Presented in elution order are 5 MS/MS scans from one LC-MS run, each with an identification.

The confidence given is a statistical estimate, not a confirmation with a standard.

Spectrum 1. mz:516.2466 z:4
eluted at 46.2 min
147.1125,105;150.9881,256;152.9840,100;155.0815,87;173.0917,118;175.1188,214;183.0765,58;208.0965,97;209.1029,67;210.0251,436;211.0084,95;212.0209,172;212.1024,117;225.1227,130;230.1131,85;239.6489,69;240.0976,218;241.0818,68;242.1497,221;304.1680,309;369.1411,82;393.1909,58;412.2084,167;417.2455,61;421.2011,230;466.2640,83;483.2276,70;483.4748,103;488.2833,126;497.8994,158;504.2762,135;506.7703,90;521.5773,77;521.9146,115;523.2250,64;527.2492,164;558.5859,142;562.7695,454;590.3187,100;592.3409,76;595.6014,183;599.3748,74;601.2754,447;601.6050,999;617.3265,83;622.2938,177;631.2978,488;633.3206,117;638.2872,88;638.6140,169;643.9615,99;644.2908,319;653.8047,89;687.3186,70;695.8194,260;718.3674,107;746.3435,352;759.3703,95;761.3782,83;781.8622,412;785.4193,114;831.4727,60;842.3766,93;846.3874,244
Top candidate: LQQEATEHATESEERFR with an M+1 precursor, probability 0.90
Modifications: none
Calculated mass: 2059.9559 Da
Share of listed intensity explained: 40%
Bond coverage: 12 of 16
Organism: Homo sapiens
Marked peaks: 175.1188: y1 | 225.1227: b2-NH3 | 239.6489: y3++ | 242.1497: b2 | 304.1680: y4++ | 412.2084: y6++ | 421.2011: y10+++ | 497.8994: y12+++ | 521.5773: y13+++ | 521.9146: y13+++ 13C | 527.2492: y8++ | 562.7695: y9++ | 622.2938: y10-H2O++ | 631.2978: y10++ | 695.8194: y11++ | 718.3674: y5-H2O | 746.3435: y12++ | 781.8622: y13++ | 846.3874: y14++

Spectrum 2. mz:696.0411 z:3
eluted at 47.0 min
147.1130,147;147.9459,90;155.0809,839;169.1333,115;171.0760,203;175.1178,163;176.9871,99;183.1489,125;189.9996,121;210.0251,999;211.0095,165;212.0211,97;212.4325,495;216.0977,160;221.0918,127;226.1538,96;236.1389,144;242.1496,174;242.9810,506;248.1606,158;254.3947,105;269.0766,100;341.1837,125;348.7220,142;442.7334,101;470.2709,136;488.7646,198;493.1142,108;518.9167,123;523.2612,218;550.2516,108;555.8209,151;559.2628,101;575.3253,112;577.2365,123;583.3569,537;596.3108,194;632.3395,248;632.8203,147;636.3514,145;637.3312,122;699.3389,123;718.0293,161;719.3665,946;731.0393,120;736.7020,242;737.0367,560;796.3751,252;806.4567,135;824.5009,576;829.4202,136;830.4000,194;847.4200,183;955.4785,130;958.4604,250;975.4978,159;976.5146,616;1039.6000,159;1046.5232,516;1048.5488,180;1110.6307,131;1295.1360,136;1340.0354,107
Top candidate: KAAAQLLQSQAQQSGAQQTK with an M+1 precursor, probability 0.90
Modifications: none
Calculated mass: 2084.0974 Da
Share of listed intensity explained: 35%
Bond coverage: 12 of 19
Organism: Homo sapiens
Marked peaks: 147.1130: y1 | 216.0977: internal SGA | 248.1606: y2 | 348.7220: b7++ | 470.2709: b5 | 555.8209: b11++ | 575.3253: y5 | 583.3569: b6 | 632.3395: y6 | 719.3665: y7 | 824.5009: b8 | 829.4202: y8-H2O | 830.4000: y8-NH3 | 847.4200: y8 | 958.4604: y9-NH3 | 975.4978: y9 | 1039.6000: b10 | 1046.5232: y10 | 1110.6307: b11

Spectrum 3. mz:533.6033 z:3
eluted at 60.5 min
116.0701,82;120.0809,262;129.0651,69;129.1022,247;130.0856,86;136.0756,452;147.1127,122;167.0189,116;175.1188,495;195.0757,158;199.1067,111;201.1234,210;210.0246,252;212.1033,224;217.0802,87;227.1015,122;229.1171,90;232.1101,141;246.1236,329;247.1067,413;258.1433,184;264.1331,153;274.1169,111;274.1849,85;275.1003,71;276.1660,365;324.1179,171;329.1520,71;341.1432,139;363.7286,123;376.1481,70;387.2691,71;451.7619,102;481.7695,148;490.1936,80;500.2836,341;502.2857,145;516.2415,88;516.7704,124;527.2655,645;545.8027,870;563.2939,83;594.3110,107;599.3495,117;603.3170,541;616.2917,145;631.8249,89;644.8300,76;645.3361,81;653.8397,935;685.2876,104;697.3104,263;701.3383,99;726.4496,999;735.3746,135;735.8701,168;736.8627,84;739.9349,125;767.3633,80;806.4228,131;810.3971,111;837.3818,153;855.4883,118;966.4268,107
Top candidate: QYTDSTFRVPVER with an M+1 precursor, probability 0.90
Modifications: none
Calculated mass: 1596.7896 Da
Share of listed intensity explained: 49%
Bond coverage: 9 of 12
Organism: Homo sapiens
Marked peaks: 120.0809: F immonium | 136.0756: Y immonium | 175.1188: y1 | 201.1234: internal VE-CO | 217.0802: internal TD | 229.1171: internal VE | 264.1331: a2 | 274.1169: b2-H2O | 275.1003: b2-NH3 | 376.1481: b3-NH3 | 451.7619: y7++ | 490.1936: b4-H2O | 500.2836: y4 | 502.2857: y8++ | 527.2655: precursor-H2O+++ | 545.8027: y9++ | 594.3110: y10-H2O++ | 599.3495: y5 | 603.3170: y10++ | 644.8300: y11-H2O++ | 645.3361: y11-H2O++ 13C | 653.8397: y11++ | 735.3746: y12++ | 735.8701: y12++ 13C

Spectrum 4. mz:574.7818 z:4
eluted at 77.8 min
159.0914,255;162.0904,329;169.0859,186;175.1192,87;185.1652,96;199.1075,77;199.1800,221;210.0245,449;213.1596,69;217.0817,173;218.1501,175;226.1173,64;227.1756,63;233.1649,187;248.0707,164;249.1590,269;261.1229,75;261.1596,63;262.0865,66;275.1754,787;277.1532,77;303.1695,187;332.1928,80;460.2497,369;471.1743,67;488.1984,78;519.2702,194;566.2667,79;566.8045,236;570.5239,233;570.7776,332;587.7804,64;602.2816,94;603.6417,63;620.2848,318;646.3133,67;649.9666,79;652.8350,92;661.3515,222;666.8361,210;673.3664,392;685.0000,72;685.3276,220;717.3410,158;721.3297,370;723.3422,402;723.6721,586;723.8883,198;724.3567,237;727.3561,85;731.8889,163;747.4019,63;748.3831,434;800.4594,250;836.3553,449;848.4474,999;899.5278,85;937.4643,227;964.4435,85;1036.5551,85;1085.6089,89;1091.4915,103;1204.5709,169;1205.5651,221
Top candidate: KDEDLFREWLKDTC(+57.02)GANAK, probability 0.99
Modifications: carbamidomethylation on C14
Calculated mass: 2295.0954 Da
Precursor error: +1.2 ppm
Share of listed intensity explained: 33%
Bond coverage: 11 of 18
Organism: Homo sapiens
Marked peaks: 159.0914: W immonium | 218.1501: y2 | 226.1173: b2-H2O | 332.1928: y3 | 460.2497: y5 | 471.1743: b4-NH3 | 488.1984: b4 | 570.5239: precursor-NH3++++ | 570.7776: precursor-NH3++++ 13C | 603.6417: y15+++ | 620.2848: y6 | 666.8361: b10++ | 685.0000: y17+++ | 717.3410: b18+++ | 721.3297: y7 | 723.3422: y18+++ | 723.6721: y18+++ 13C | 836.3553: y8 | 964.4435: y9

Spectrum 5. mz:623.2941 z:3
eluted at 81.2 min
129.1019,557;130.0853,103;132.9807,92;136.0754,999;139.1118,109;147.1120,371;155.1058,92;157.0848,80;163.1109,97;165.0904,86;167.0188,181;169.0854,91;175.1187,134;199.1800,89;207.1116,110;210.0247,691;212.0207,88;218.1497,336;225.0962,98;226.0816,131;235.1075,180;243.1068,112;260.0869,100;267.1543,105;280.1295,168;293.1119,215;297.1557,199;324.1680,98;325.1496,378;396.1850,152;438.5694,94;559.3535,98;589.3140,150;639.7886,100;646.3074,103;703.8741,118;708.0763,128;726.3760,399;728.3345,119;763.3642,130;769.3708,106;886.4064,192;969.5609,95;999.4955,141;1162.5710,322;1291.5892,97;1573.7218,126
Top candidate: QNVAYEYLC(+57.02)HLEEAK with an M+1 precursor, probability 0.90
Modifications: carbamidomethylation on C9
Calculated mass: 1865.8618 Da
Share of listed intensity explained: 62%
Bond coverage: 10 of 14
Organism: Homo sapiens
Marked peaks: 129.1019: y1-H2O | 130.0853: y1-NH3 | 136.0754: Y immonium | 147.1120: y1 | 207.1116: internal AY-CO | 218.1497: y2 | 225.0962: b2-H2O | 226.0816: b2-NH3 | 235.1075: internal AY | 243.1068: b2 | 293.1119: internal YE | 324.1680: b3-H2O | 325.1496: b3-NH3 | 396.1850: b4-NH3 | 589.3140: y5 | 639.7886: b10++ | 646.3074: y10++ | 726.3760: y6 | 763.3642: y12++ | 886.4064: y7 | 999.4955: y8 | 1162.5710: y9 | 1291.5892: y10

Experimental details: The sample is from Homo sapiens. The enzyme used for digestion was trypsin. Fragmentation type: HCD.